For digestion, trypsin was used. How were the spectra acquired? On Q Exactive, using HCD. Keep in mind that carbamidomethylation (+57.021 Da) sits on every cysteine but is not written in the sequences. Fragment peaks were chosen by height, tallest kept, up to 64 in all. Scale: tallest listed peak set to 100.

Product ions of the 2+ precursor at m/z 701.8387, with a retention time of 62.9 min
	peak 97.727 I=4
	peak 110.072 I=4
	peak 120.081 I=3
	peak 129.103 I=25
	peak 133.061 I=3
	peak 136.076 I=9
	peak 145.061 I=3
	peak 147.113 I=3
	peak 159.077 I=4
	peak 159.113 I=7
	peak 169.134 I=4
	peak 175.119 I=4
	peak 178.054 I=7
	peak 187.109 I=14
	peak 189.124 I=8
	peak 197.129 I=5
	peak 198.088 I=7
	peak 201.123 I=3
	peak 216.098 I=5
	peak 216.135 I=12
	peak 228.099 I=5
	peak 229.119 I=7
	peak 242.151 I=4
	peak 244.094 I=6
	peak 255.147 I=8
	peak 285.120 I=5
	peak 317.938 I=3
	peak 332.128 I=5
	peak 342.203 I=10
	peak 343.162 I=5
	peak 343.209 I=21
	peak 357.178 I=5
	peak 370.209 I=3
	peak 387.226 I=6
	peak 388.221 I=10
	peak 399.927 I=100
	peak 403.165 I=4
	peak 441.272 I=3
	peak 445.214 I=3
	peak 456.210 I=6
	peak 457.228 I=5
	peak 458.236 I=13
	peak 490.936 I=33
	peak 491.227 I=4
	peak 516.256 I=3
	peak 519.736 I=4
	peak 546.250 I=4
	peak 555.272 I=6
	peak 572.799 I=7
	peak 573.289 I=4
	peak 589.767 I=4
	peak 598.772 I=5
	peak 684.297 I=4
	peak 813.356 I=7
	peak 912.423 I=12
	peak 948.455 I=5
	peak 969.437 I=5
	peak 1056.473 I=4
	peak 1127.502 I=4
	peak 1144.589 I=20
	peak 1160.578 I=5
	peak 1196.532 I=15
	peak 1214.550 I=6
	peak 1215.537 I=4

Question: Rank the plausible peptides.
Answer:
- GSAPSHFEVGSASVA (99%)

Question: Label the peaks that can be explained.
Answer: b13-18 = 1196.532, b9 = 912.423, y2 = 189.124, b8 = 813.356, b3-18 = 198.088, b13 = 1214.550, b13-18^2+ = 598.772, b10 = 969.437, b3 = 216.098, b12 = 1127.502, b11-18^2+ = 519.736, imm(H) = 110.072, b11 = 1056.473, b2 = 145.061, imm(F) = 120.081

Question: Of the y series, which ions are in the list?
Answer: y2.

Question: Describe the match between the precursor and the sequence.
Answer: The calculated m/z comes out at 701.8335, for an error of +7.4 ppm.

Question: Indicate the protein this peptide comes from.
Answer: 40S ribosomal protein S19 (NEMVEDRAFT_v1g172396, A7SN77), residues 87 to 101.